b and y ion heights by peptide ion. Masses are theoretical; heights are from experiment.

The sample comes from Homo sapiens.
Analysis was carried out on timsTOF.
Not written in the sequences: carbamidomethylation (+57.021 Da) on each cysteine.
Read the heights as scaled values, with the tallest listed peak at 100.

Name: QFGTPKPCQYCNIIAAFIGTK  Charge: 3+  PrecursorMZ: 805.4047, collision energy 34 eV
276.1343 52 = b2
434.2034 56 = b4
565.3344 36 = y5
636.3715 50 = y6
707.4086 100 = y7
820.4927 64 = y8
916.4346 42 = b8
991.0053 90 = y17++
1044.4932 75 = b9
1070.0399 30 = y19++

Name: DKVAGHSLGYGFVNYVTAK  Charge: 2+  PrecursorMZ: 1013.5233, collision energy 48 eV
319.1976 52 = y3
343.1976 75 = b3
418.2660 95 = y4
581.3293 39 = y5
608.3151 81 = b6
695.3471 58 = b7
695.3723 94 = y6
794.4407 36 = y7
808.4312 74 = b8
865.4526 59 = b9
941.5091 59 = y8
998.5306 100 = y9
1161.5939 11 = y10
1218.6154 86 = y11
1331.6995 50 = y12

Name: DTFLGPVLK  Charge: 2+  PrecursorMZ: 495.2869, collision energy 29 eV
260.1969 31 = y2
364.1503 38 = b3
456.3181 100 = y4
477.2344 28 = b4
513.3395 39 = y5
626.4236 69 = y6
773.4920 33 = y7

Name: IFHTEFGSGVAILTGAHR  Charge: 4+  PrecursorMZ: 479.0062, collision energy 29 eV
261.1598 16 = b2
383.2150 42 = y3
398.2187 26 = b3
440.2365 38 = y4
488.7298 71 = b9++
541.2841 68 = y5
541.3093 22 = y11++
628.3090 12 = b5
630.3246 36 = b12++
643.3542 22 = y13++
654.3682 100 = y6
737.3904 9 = b14++
767.4523 38 = y7
775.3774 29 = b6
838.4894 9 = y8
976.4523 19 = b9

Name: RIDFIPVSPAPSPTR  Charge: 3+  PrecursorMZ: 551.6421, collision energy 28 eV
323.1896 13 = b5++
363.2007 66 = y7++
371.7159 80 = b6++
373.2194 38 = y3
385.2194 29 = b3
406.7167 84 = y8++
460.2514 46 = y4
504.7773 62 = y10++
532.2878 7 = b4
557.3042 100 = y5
628.3413 64 = y6
645.3719 83 = b5
689.3799 44 = b13++
725.3940 48 = y7
812.4261 60 = y8
841.4930 30 = b7
911.4945 35 = y9
928.5251 46 = b8
1008.5472 8 = y10
1096.6150 14 = b10

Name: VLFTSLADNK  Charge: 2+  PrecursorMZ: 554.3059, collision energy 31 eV
213.1598 5 = b2
261.1557 2 = y2
360.2282 4 = b3
376.1827 2 = y3
548.3079 3 = b5
661.3920 2 = b6
748.3835 58 = y7
895.4520 100 = y8
1008.5360 6 = y9

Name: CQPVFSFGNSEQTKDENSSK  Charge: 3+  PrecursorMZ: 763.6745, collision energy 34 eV
289.0965 50 = b2
435.2198 47 = y4
564.2624 37 = y5
679.2893 66 = y6
712.3184 50 = y13++
807.3843 72 = y7
829.3687 74 = y15++
902.9028 72 = y16++
1000.9634 81 = y18++
1124.4829 100 = b10

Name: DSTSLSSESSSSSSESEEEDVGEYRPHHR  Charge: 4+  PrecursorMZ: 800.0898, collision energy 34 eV
391.1460 37 = b4
504.2300 61 = b5
526.2626 58 = y8++
575.7969 65 = y9++
591.2620 90 = b6
697.8316 32 = y11++
762.3529 33 = y12++
807.3367 20 = b8
826.8742 100 = y13++
865.4540 69 = y6
870.3903 74 = y14++
894.3687 94 = b9
934.9116 41 = y15++
978.4276 42 = y16++
1021.9435 47 = y17++
1065.4596 54 = y18++
1152.4916 42 = y20++
1196.0076 35 = y21++
1242.4968 37 = b13
1304.0449 52 = y23++
1347.5609 34 = y24++

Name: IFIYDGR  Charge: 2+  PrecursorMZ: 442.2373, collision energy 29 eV
175.1190 69 = y1
347.1674 31 = y3
510.2307 44 = y4
537.3071 99 = b4
623.3148 69 = y5
770.3832 100 = y6